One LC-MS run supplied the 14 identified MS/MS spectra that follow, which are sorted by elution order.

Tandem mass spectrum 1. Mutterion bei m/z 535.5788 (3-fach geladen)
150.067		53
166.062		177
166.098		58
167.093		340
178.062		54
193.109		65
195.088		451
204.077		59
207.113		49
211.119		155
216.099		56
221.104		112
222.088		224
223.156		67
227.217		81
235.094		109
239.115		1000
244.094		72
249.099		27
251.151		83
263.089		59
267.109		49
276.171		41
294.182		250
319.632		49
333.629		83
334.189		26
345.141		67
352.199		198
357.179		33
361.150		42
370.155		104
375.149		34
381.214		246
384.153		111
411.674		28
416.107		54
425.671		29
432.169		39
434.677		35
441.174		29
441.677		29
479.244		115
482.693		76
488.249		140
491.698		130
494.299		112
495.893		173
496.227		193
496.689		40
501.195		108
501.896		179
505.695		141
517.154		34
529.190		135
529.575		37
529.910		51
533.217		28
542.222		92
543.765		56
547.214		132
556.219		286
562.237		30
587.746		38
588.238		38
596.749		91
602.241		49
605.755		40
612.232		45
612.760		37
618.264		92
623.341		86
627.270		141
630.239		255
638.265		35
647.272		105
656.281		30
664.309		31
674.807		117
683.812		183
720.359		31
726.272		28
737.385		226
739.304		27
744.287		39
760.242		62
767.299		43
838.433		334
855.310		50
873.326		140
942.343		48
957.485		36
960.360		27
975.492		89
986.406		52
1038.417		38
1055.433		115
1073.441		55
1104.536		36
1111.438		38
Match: THLC[+45.9877]EHTNELSFK
Chance of being right: 90%
Annotation:
a2 211.119
internal TN 216.099
b2-H2O 221.104
internal HL-CO 223.156
internal LC[+45.9877]-CO 235.094
b2 239.115
internal NE 244.094
internal EH-H2O 249.099
internal HL 251.151
internal LC[+45.9877] 263.089
internal EH 267.109
y2-H2O 276.171
y2 294.182
b3-H2O 334.189
internal TNE 345.141
b3 352.199
internal NEL 357.179
b6-H2O^2 375.149
y3 381.214
b6^2 384.153
internal C[+45.9877]EH 416.107
b7-H2O^2 425.671
b7^2 434.677
y8-H2O^2 479.244
b8-H2O^2 482.693
y8^2 488.249
b8^2 491.698
y4 494.299
b4 501.195
y12^3 501.896
internal C[+45.9877]EHT 517.154
internal HLC[+45.9877]E 529.190
parent-H2O^3 529.575
parent-H2O^3 13C 529.910
y9-H2O^2 543.765
b9-H2O^2 547.214
b9^2 556.219
a5 602.241
b5-H2O 612.232
b10^2 612.760
y10-H2O^2 618.264
y5 623.341
y10^2 627.270
b5 630.239
b11-H2O^2 647.272
b11^2 656.281
y11-H2O^2 674.807
y11^2 683.812
y6-NH3 720.359
y6 737.385
a6 739.304
b6 767.299
y7 838.433
y8-H2O 957.485
y8 975.492
y9 1104.536
b9 1111.438

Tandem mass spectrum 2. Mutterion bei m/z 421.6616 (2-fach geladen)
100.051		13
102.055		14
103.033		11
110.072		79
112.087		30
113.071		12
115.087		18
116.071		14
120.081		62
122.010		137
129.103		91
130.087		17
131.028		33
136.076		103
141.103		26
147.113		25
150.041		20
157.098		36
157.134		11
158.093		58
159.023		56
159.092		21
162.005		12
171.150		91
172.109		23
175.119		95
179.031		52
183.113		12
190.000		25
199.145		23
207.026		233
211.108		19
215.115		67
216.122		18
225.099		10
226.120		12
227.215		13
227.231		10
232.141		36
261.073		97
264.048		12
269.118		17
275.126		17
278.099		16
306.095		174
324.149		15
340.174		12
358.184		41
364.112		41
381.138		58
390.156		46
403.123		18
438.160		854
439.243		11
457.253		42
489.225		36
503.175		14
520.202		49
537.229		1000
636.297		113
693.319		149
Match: C[+45.9877]GVVGC[+45.9877]GR
Chance of being right: 90%
Annotation:
R-NH3 immonium 112.087
a1 122.010
internal GV-CO 129.103
internal GV 157.098
y1-NH3 158.093
internal VV-CO 171.150
y1 175.119
a2 179.031
internal VV 199.145
b2 207.026
y2-NH3 215.115
y2 232.141
internal GC[+45.9877]G 264.048
y5^2 269.118
a3 278.099
b3 306.095
y3-NH3 364.112
y3 381.138
y4 438.160
y5-NH3 520.202
y5 537.229
y6 636.297
y7 693.319

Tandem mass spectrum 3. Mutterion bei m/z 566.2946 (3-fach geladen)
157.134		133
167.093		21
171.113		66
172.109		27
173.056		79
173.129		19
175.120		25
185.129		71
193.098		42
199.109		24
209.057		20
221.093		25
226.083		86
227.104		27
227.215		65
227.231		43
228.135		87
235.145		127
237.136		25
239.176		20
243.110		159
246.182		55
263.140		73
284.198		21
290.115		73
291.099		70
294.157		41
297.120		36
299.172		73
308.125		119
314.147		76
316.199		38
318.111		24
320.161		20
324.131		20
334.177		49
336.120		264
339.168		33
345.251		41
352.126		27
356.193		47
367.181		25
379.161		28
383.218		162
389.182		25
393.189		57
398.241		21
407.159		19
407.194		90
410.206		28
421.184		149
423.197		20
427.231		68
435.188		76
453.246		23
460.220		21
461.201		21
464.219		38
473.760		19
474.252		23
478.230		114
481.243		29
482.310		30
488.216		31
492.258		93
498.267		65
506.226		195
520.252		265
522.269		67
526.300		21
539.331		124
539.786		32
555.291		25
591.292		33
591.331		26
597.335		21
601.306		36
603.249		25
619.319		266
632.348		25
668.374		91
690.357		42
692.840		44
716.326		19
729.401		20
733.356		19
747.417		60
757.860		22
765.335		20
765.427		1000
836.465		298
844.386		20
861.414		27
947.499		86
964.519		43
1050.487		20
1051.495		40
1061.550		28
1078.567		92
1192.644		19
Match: DGYVALNQAPEGHVVK
Chance of being right: 99%
Modifications: none; Elemental formula: C75H117N21O24; Share of listed intensity explained: 77%
Annotation:
internal AL-CO 157.134
internal VA 171.113
b2 173.056
y3^2 173.129
internal AL 185.129
internal GY-CO 193.098
internal PE-CO 199.109
internal GY 221.093
internal PE 227.104
internal LN 228.135
internal YV-CO 235.145
internal HV 237.136
internal NQ 243.110
y2 246.182
internal YV 263.140
internal VAL 284.198
internal GHV 294.157
internal ALN 299.172
a3 308.125
internal NQA 314.147
b3-H2O 318.111
internal GYV 320.161
internal EGH 324.131
internal YVA 334.177
b3 336.120
y3 345.251
internal LNQ 356.193
y7^2 383.218
internal VALN 398.241
a4 407.194
internal PEGH 421.184
internal EGHV 423.197
internal ALNQ 427.231
b4 435.188
y9-H2O^2 473.760
y9-NH3^2 474.252
a5 478.230
y4 482.310
b5-H2O 488.216
b5 506.226
internal PEGHV 520.252
y5 539.331
y10^2 539.786
b6-H2O 601.306
internal PEGHVV 619.319
y6 668.374
b7-NH3 716.326
b7 733.356
y7-H2O 747.417
y7 765.427
y8 836.465
b8-NH3 844.386
b8 861.414
y9-NH3 947.499
y9 964.519
y10 1078.567

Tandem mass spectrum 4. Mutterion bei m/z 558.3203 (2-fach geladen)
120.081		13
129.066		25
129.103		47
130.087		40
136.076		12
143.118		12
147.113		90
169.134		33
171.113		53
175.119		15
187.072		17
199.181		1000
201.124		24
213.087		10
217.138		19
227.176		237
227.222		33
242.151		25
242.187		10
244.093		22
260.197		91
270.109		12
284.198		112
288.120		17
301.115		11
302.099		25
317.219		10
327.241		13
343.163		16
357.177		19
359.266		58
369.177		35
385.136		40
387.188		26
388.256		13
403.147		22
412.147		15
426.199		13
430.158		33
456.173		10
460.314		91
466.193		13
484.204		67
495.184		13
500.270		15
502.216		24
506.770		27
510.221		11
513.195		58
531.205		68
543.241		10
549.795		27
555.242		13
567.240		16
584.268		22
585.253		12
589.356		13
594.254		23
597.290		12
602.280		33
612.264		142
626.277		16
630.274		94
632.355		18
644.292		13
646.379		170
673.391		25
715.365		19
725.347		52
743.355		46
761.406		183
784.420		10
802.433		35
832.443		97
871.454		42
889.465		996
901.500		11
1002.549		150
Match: LLGADGETVIK
Chance of being right: 99%
Modifications: none; Elemental formula: C49H86N12O17; Share of listed intensity explained: 74%
Annotation:
internal GA 129.066
y1-H2O 129.103
y1-NH3 130.087
internal LG-CO 143.118
y1 147.113
internal LG 171.113
internal AD 187.072
a2 199.181
internal TV 201.124
b2 227.176
internal LGA 242.151
y2-H2O 242.187
internal GAD 244.093
y2 260.197
internal GET-H2O 270.109
b3 284.198
internal GET 288.120
internal GADG 301.115
internal DGE 302.099
internal LGAD 357.177
y3 359.266
internal GETV 387.188
internal DGET 403.147
y4 460.314
y5 589.356
y6 646.379
y7 761.406
y8 832.443
y9-H2O 871.454
y9 889.465
y10 1002.549

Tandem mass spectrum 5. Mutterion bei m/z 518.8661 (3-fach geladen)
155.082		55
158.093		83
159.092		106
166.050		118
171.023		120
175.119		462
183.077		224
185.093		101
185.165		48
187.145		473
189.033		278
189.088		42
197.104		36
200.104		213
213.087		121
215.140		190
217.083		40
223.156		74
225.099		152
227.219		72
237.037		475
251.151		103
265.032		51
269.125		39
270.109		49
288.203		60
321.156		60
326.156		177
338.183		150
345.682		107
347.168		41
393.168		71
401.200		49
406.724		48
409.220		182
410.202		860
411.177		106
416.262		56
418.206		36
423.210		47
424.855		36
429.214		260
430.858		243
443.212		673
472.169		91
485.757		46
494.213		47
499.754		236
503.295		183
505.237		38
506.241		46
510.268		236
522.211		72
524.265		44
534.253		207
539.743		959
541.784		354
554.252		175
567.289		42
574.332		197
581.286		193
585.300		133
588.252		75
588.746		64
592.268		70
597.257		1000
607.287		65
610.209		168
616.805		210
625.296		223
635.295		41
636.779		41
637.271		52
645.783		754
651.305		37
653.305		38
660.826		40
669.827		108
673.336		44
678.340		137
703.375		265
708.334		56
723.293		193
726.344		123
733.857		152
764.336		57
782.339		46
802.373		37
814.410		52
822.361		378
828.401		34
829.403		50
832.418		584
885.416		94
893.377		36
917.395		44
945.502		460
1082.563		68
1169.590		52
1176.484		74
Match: DC[+45.9877]PDGSDERPC[+45.9877]LR
Chance of being right: 90%
Annotation:
y1-NH3 158.093
y1 175.119
a2 237.037
b2 265.032
internal PDG 270.109
y2 288.203
y5^2 345.682
y6-H2O^2 401.200
y6^2 410.202
y11^3 430.858
internal PDGSD 472.169
y4 534.253
y9^2 539.743
y10-H2O^2 588.252
y10-NH3^2 588.746
y10^2 597.257
y11-H2O^2 636.779
y11-NH3^2 637.271
y11^2 645.783
y6-NH3 802.373
y7-NH3 917.395
y10-NH3 1176.484
Another precursor seems to contribute: RHEMPPHIYAITDTAYR (4+), giving y2 338.183, y3 409.220, b3 423.210, y4 510.268, b4 554.252, y5 625.296, b5 651.305, y6 726.344, b7 885.416

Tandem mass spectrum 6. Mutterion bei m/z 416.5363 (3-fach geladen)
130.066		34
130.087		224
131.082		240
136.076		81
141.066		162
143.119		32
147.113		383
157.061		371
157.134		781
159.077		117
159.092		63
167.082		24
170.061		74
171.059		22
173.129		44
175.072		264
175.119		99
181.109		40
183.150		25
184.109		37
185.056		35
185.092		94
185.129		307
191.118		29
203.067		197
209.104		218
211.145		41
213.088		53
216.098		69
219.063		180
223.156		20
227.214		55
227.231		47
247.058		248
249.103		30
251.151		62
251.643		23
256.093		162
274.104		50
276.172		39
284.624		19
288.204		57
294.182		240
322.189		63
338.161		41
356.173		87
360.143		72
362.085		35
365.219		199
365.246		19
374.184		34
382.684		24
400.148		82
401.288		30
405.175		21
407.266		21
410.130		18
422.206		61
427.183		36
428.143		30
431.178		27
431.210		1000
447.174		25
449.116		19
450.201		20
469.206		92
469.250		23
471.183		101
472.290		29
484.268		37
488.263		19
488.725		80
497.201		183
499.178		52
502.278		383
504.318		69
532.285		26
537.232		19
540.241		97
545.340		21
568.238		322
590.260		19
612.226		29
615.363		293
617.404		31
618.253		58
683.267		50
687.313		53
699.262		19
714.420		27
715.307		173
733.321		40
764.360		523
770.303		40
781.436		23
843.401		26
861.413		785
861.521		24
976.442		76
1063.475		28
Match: LASDPC[+45.9877]IHAFK
Chance of being right: 90%
Annotation:
y1-NH3 130.087
internal AS-CO 131.082
internal AS-H2O 141.066
y1 147.113
a2 157.134
internal AS 159.077
internal SD-CO 175.072
internal HA-CO 181.109
internal SD-H2O 185.056
internal DP-CO 185.092
b2 185.129
internal SD 203.067
internal HA 209.104
internal DP 213.088
internal PC[+45.9877]-CO 219.063
internal IH-CO 223.156
internal PC[+45.9877] 247.058
internal IH 251.151
y4^2 251.643
internal ASD-H2O 256.093
internal ASD 274.104
y2-H2O 276.172
y2 294.182
internal IHA 322.189
internal HAF 356.173
internal PC[+45.9877]I 360.143
internal DPC[+45.9877] 362.085
y3 365.219
y6^2 382.684
internal C[+45.9877]IH 400.148
y7^2 431.210
internal SDPC[+45.9877] 449.116
internal C[+45.9877]IHA 471.183
y4-H2O 484.268
y8^2 488.725
internal PC[+45.9877]IH 497.201
y4 502.278
internal PC[+45.9877]IHA 568.238
y5 615.363
internal PC[+45.9877]IHAF 715.307
y6 764.360
y7 861.413
y8 976.442
y9 1063.475

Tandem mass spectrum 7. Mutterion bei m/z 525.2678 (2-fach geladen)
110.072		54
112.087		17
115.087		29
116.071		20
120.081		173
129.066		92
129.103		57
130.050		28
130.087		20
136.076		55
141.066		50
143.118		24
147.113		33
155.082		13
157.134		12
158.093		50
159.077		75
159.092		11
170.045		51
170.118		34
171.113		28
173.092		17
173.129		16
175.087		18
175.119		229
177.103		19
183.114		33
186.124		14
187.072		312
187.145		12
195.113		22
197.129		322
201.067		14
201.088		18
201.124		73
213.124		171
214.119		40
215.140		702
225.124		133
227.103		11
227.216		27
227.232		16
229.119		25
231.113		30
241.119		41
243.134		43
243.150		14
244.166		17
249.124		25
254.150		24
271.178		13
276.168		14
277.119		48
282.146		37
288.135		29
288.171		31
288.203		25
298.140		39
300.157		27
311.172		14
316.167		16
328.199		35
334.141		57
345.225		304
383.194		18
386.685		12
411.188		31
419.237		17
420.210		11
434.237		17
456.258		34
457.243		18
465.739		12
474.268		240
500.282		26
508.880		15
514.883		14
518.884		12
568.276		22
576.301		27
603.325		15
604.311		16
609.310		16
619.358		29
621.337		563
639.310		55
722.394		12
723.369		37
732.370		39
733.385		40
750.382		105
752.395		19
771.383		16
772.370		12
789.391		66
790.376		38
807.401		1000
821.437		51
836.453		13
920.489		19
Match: EIGEFEGLR
Chance of being right: 99%
Modifications: none; Elemental formula: C46H72N12O16; Share of listed intensity explained: 68%
Annotation:
R-NH3 immonium 112.087
F immonium 120.081
internal IG-CO 143.118
y1-NH3 158.093
internal GE-CO 159.077
internal IG 171.113
y1 175.119
internal GE 187.072
a2 215.140
b2-H2O 225.124
b2 243.134
internal EF-CO 249.124
y2-NH3 271.178
internal EF 277.119
b3-H2O 282.146
y2 288.203
b3 300.157
y5^2 311.172
y3-NH3 328.199
internal GEF 334.141
y3 345.225
b4-H2O 411.188
y4-H2O 456.258
y4-NH3 457.243
y4 474.268
y5-H2O 603.325
y5-NH3 604.311
y5 621.337
y6-H2O 732.370
y6 750.382
y7-H2O 789.391
y7-NH3 790.376
y7 807.401
y8 920.489

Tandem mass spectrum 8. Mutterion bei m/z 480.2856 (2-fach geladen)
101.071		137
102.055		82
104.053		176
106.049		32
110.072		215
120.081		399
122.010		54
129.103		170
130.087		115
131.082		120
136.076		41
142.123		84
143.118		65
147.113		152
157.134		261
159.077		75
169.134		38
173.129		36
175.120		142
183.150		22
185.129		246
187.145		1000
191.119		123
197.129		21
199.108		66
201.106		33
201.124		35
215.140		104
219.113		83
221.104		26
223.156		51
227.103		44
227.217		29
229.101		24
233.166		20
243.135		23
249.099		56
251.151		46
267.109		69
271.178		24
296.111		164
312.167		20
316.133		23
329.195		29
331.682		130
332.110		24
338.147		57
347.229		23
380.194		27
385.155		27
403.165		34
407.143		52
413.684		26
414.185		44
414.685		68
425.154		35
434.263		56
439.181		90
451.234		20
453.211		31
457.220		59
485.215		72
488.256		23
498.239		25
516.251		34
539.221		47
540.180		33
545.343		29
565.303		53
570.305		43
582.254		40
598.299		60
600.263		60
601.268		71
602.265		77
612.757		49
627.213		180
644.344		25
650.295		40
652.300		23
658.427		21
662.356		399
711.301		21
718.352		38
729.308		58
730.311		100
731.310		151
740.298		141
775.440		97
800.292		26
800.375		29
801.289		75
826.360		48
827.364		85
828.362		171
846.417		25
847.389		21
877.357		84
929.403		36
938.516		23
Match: ALLPMSSLK
Chance of being right: 99%
Modifications: none; Elemental formula: C43H78N10O12S; Share of listed intensity explained: 24%
Annotation:
M immonium 104.053
y1-H2O 129.103
y1-NH3 130.087
y1 147.113
a2 157.134
b2 185.129
internal PMS 316.133
y6^2 331.682
y3 347.229
internal PMSS 403.165
y4 434.263
internal PMSSL 516.251
y5 565.303
y6-H2O 644.344
y6 662.356
y7 775.440

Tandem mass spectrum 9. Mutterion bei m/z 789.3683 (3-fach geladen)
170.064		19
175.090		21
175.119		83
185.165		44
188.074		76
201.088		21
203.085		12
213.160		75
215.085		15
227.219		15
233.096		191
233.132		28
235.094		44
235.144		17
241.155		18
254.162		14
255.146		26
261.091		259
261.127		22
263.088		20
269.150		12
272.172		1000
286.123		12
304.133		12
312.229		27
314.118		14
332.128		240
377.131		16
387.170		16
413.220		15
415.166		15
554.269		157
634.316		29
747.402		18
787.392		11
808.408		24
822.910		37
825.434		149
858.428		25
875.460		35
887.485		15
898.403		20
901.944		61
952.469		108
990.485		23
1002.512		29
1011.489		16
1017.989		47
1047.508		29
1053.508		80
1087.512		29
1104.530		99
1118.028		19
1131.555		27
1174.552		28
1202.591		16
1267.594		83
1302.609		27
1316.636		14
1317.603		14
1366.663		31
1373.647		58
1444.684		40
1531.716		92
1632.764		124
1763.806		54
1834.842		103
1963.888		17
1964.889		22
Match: MEAMTSAAQYIQTDPANRDPR
Chance of being right: 99%
Modifications: none; Elemental formula: C97H156N30O35S2; Share of listed intensity explained: 62%
Annotation:
internal AM-CO 175.090
y1 175.119
internal EA 201.088
internal AM 203.085
a2 233.096
y2-H2O 254.162
y2-NH3 255.146
b2 261.091
y2 272.172
a3 304.133
b3-H2O 314.118
b3 332.128
y7^2 413.220
internal PANRD 554.269
y13^2 787.392
y7-NH3 808.408
y14^2 822.910
y7 825.434
y15^2 858.428
y16^2 901.944
y17^2 952.469
y18^2 1017.989
y19^2 1053.508
y20^2 1118.028

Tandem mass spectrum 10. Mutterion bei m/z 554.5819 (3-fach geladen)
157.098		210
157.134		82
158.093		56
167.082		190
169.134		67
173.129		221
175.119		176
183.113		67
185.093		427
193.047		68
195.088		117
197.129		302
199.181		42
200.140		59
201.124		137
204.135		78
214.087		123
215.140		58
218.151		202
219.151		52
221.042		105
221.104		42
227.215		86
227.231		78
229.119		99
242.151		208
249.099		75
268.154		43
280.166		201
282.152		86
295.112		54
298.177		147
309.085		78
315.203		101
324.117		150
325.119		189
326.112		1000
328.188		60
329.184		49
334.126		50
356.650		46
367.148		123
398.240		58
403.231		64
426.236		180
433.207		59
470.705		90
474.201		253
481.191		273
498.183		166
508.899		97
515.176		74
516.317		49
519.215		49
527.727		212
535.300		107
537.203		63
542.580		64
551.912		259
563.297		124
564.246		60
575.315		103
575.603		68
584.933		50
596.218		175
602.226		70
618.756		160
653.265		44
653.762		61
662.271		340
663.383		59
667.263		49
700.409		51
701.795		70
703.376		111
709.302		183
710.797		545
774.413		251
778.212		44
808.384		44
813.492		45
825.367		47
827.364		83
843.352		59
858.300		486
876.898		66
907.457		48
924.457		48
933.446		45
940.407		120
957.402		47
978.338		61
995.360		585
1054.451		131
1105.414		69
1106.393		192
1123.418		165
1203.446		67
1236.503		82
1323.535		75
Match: AAVPSIQHC[+45.9877]LDNC[+45.9877]AK
Chance of being right: 90%
Annotation:
y2-H2O 200.140
y2-NH3 201.124
y2 218.151
b3 242.151
internal PSI-H2O 280.166
internal PSI 298.177
internal SIQ 329.184
y3 367.148
a5 398.240
b5 426.236
y12^3 474.201
y4 481.191
y8^2 498.183
internal HC[+45.9877]LD 515.176
internal PSIQH 563.297
y5 596.218
y10^2 618.756
y11-H2O^2 653.265
y11-NH3^2 653.762
y11^2 662.271
y12-H2O^2 701.795
y6 709.302
y12^2 710.797
y7 858.300
y8-NH3 978.338
y8 995.360
y9-H2O 1105.414
y9-NH3 1106.393
y9 1123.418
y10 1236.503
y11 1323.535

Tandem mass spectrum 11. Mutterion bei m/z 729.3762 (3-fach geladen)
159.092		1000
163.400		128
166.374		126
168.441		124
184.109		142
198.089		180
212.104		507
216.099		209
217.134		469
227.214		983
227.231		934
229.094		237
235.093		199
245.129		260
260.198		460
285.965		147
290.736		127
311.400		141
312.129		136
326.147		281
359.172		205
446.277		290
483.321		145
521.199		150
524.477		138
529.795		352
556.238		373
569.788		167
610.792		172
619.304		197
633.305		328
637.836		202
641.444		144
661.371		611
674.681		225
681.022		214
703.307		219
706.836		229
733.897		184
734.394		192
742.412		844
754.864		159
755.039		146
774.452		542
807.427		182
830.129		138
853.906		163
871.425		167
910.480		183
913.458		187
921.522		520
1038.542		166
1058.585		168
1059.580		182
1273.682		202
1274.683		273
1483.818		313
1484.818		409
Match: FPNNTEPITNHFISQWLK
Chance of being right: 99%
Modifications: none; Elemental formula: C102H148N26O28; Share of listed intensity explained: 64%
Annotation:
W immonium 159.092
internal PN-CO 184.109
internal NT-H2O 198.089
internal PN 212.104
internal NT 216.099
a2 217.134
internal NN 229.094
b2 245.129
y2 260.198
internal PNN 326.147
b3 359.172
y3 446.277
y8^2 529.795
internal PNNTE 556.238
b11^2 633.305
y5 661.371
b6 703.307
b12^2 706.836
y12-NH3^2 733.897
y12-NH3^2 13C 734.394
y12^2 742.412
b13-NH3^2 754.864
y6 774.452
b8 913.458
y7 921.522
y8 1058.585
y8 13C 1059.580
y10 1273.682
y10 13C 1274.683
y12 1483.818
y12 13C 1484.818

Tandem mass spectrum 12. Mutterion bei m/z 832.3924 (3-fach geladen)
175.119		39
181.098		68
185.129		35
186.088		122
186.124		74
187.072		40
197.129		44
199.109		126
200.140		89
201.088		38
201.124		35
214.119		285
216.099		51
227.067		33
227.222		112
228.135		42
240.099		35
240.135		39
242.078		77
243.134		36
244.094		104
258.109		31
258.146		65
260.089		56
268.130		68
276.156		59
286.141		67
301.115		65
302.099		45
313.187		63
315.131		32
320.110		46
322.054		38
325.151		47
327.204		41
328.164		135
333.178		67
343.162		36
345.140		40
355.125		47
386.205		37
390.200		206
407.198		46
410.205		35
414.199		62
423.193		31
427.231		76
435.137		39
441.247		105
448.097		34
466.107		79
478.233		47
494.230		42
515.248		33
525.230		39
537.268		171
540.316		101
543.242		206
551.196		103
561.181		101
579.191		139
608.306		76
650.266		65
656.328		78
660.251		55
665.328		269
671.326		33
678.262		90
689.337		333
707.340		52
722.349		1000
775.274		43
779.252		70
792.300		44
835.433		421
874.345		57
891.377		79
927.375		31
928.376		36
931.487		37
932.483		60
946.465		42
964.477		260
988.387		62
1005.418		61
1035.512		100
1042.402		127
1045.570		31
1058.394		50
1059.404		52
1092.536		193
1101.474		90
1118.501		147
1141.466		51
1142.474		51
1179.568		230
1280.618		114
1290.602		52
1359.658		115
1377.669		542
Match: GSDC[+45.9877]GIVNVNIPTSGAEIGGAFGGEK
Chance of being right: 90%
Annotation:
internal PT-H2O 181.098
internal GGA 186.088
internal VN-CO 186.124
internal GE 187.072
internal PT 199.109
internal NI-CO 200.140
internal AE 201.088
internal VN 214.119
internal SGA 216.099
internal NI 228.135
internal GAE-H2O 240.099
b3-H2O 242.078
internal EI 243.134
internal GGE 244.094
internal GAE 258.109
y2-H2O 258.146
b3 260.089
internal PTS-H2O 268.130
y2 276.156
internal PTS 286.141
internal VNV 313.187
internal C[+45.9877]GI 320.110
internal DC[+45.9877]G 322.054
internal IVN 327.204
internal NVN 328.164
y3 333.178
internal PTSG 343.162
internal SGAE 345.140
y4 390.200
internal PTSGA 414.199
internal VNVN 427.231
internal DC[+45.9877]GI 435.137
internal NVNI 441.247
b5-H2O 448.097
b5 466.107
y5 537.268
internal PTSGAE 543.242
a6 551.196
b6-H2O 561.181
b6 579.191
y6 608.306
a7 650.266
b7-H2O 660.251
y7 665.328
b7 678.262
y15^2 689.337
y8 722.349
b8-NH3 775.274
b8 792.300
y9 835.433
b9-NH3 874.345
b9 891.377
y10-H2O 946.465
y10 964.477
b10-NH3 988.387
b10 1005.418
y11 1035.512
y12 1092.536
b11-NH3 1101.474
b11 1118.501
y13 1179.568
y14 1280.618
y15-H2O 1359.658
y15 1377.669

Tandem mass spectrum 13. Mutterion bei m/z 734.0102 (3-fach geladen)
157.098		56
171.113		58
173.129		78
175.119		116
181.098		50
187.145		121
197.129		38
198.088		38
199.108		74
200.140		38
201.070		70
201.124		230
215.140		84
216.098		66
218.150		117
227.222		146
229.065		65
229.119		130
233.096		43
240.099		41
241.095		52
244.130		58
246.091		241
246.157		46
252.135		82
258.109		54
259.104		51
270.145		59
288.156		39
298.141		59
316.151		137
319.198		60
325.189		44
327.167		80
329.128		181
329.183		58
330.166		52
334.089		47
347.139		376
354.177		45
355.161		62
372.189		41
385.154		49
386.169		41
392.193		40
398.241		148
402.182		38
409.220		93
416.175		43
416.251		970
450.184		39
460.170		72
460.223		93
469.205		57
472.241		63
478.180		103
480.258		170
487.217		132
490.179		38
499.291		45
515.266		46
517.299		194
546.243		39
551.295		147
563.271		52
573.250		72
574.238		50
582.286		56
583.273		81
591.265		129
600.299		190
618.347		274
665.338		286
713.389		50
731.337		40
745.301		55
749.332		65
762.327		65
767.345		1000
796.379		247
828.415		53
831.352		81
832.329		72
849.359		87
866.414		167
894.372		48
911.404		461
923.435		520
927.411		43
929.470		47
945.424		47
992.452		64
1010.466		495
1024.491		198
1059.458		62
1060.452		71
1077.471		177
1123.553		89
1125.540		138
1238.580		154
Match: MNTMLGNSLDLSGVC[+45.9877]TTPTAK
Chance of being right: 90%
Annotation:
internal GV 157.098
internal LG 171.113
internal TP-H2O 181.098
internal NT-H2O 198.088
internal TP 199.108
y2-H2O 200.140
y2-NH3 201.124
internal NT 216.098
y2 218.150
b2-NH3 229.065
internal LD 229.119
internal TM 233.096
internal GNS-H2O 241.095
internal SGV 244.130
b2 246.091
internal PTA-H2O 252.135
internal GNS 259.104
internal PTA 270.145
internal SLD-H2O 298.141
internal SLD 316.151
y3 319.198
b3-H2O 329.128
b3 347.139
internal LGNS 372.189
y4-H2O 398.241
y4 416.251
a4 450.184
b4-H2O 460.170
internal NTML 460.223
b4 478.180
y5-H2O 499.291
y5 517.299
a5 563.271
b5-H2O 573.250
b5-NH3 574.238
b5 591.265
y6 618.347
b7-NH3 745.301
y7-H2O 749.332
b7 762.327
y7 767.345
y16-H2O^2 796.379
b8-H2O 831.352
b8-NH3 832.329
b8 849.359
y8 866.414
y9 923.435
b9-NH3 945.424
y10-H2O 992.452
y10 1010.466
b10-H2O 1059.458
b10-NH3 1060.452
b10 1077.471
y11 1123.553
y12 1238.580
Another precursor seems to contribute: LTQEQLDTFTLDMNAAYAR (3+), giving y1 175.119, b2 215.140, y2 246.157, y3 409.220, b4 472.241, y4 480.258, y5 551.295, b5 600.299, y6 665.338, b6 713.389, b7 828.415, y8 911.404, y9 1024.491, y10 1125.540

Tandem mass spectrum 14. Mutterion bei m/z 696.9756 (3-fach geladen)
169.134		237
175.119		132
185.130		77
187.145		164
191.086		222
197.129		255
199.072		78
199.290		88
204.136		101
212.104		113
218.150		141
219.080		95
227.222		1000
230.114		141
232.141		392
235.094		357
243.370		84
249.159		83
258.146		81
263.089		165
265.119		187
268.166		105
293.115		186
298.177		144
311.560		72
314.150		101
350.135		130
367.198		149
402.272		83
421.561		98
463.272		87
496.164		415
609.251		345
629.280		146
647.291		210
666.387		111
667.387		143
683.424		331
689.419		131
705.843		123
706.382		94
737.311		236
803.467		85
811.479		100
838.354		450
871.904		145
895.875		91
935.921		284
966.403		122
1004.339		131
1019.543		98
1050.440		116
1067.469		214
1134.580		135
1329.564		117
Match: LC[+45.9877]PVTSLC[+45.9877]ITQTQIC[+45.9877]DGR
Chance of being right: 90%
Annotation:
y1 175.119
y2 232.141
a2 235.094
b2 263.089
internal PVT 298.177
y4 496.164
y5 609.251
b6-H2O 629.280
b6 647.291
y6 737.311
y7 838.354
y8 966.403
y9-NH3 1050.440
y9 1067.469
y11 1329.564

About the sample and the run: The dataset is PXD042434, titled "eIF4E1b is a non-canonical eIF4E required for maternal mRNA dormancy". Sample organism: Danio rerio. The study asks how the germline-specific cap-binding protein eIF4E1b stores and represses maternal mRNAs in zebrafish. Interaction partners were identified by anti-GFP immunoprecipitation with mass spectrometry from oocytes and embryos expressing GFP-tagged eIF4E1b or eIF4E1c, with wild-type lysates as bead controls. TMT proteomics of embryo stages and proteomics of mutant gonads were also performed. Digestion protease: trypsin. Fragmentation was done with HCD.